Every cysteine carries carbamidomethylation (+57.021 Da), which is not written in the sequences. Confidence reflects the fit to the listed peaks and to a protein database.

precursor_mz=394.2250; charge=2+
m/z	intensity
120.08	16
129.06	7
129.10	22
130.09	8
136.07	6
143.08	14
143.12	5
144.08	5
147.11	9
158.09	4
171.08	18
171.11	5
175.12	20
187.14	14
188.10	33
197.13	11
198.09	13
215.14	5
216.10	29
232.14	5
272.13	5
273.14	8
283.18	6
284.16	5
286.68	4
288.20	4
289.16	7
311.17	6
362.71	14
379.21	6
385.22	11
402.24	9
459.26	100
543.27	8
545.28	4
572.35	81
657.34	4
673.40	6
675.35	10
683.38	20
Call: NTLGLNR (almost certain, 99%)
Modifications: none
Precursor mass error: +0.8 ppm
Intensity explained: 65%
Bonds covered: 6 of 6
Protein: Uncharacterized protein F10E9.3 (F10E9.3, P34397)
Fragment ions:
175.12 → y1+
289.16 → y2+
402.24 → y3+
459.26 → y4+
572.35 → y5+
286.68 → y5++
673.40 → y6+
216.10 → b2+
158.09 → y1-NH3+
272.13 → y2-NH3+
198.09 → b2-H2O+
311.17 → b3-H2O+
188.10 → a2+
385.22 → precursor-H2O++
143.12 → int LG-CO
171.11 → int LG
187.14 → int TL-CO
197.13 → int TL-H2O
215.14 → int TL

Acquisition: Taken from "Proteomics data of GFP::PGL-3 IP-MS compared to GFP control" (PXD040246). The sample derives from Caenorhabditis elegans. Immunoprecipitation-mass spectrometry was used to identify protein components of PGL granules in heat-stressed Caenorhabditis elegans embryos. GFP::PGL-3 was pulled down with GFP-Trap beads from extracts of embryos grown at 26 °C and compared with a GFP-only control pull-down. Recorded for this sample: material: embryos; treatment: heat stress (26 °C); extract: GFP-Trap immunoprecipitation. Enzyme: trypsin. Instrument used: Orbitrap Exploris 480. Fragmentation used: HCD.